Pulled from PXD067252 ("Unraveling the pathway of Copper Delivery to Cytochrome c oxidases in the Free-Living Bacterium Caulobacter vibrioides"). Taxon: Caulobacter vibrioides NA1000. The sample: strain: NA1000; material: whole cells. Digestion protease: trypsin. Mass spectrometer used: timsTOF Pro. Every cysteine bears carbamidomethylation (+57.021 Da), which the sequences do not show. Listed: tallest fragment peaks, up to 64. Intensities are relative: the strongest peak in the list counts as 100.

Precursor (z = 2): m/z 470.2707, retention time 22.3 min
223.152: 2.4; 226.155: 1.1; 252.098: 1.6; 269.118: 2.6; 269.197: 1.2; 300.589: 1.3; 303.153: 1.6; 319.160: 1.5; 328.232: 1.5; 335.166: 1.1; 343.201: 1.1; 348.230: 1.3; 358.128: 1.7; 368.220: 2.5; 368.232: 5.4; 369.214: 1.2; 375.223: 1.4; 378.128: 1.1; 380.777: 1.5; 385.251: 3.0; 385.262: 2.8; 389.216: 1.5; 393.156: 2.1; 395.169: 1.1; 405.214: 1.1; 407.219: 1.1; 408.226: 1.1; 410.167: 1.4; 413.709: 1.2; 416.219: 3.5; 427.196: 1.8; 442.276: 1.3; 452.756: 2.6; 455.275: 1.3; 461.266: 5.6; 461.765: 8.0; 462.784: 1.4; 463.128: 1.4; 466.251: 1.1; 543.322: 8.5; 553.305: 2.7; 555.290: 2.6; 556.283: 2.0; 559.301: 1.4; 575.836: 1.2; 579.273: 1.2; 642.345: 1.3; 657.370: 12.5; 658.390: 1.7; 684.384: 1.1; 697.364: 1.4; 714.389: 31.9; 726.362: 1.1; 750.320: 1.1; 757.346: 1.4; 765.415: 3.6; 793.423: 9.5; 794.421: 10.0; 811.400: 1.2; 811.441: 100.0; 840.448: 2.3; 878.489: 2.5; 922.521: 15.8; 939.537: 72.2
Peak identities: b2 (226.155); y3-NH3 (368.232); int(ASPL) (369.214); y3 (385.251); int(PGNAS) (427.196); p-H2O++ (461.266); p-NH3++ (461.765); y5 (543.322); b6 (555.290); y6 (657.370); y7-NH3 (697.364); y7 (714.389); b8 (765.415); y8-H2O (793.423); y8-NH3 (794.421); y8 (811.441); p (939.537)
First choice: KPGNASPLR
Confidence: 0.99
Monoisotopic mass: 938.5298 Da
Error: -3.1 ppm
Bonds covered: 6 of 8
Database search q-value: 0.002
Taxon: Caulobacter vibrioides
Measured neutral mass: 938.527 Da